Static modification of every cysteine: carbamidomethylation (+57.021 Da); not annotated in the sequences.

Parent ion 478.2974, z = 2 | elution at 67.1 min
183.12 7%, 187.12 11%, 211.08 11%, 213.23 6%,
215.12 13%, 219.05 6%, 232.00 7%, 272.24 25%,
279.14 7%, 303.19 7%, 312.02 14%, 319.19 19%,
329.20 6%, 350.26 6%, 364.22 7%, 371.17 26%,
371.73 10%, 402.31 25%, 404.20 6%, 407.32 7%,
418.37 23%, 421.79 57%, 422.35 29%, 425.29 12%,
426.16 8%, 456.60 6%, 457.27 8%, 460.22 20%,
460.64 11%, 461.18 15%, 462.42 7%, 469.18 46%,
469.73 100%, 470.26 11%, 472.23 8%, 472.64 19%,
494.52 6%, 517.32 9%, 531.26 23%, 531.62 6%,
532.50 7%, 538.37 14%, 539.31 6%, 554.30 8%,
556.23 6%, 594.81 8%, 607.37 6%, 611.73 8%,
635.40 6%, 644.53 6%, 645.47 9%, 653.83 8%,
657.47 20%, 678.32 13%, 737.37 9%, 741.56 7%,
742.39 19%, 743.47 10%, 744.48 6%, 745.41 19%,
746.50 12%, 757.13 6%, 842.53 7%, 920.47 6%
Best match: IPTLIVSGR
P(correct): 0.99
Modifications: none
Formula: C43H78N12O12
Calculated mass: 954.5862 Da
Cleavages seen: 7 of 8
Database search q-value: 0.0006
Protein's organism: Prymnesium parvum
Assignments: 183.12 [a2]; 211.08 [b2]; 215.12 [y2-NH3]; 232.00 [y2]; 319.19 [y3]; 407.32 [b4-H2O]; 418.37 [y4]; 421.79 [y8(2+)]; 425.29 [b4]; 469.73 [prec-H2O(2+)]; 531.26 [y5]; 538.37 [b5]; 539.31 [b5 13C]; 644.53 [y6]; 745.41 [y7]; 746.50 [y7 13C]; 842.53 [y8]

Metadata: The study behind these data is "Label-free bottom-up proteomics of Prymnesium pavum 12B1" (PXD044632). Derived from Prymnesium parvum. Recorded for this sample: strain: 12B1; material: lyophilized cell pellet; extract: tryptic peptides (urea/SDS lysate). Proteins were cut into peptides with trypsin. Data were collected with CID fragmentation on Orbitrap Fusion. Fragment tolerance: 0.5 m/z.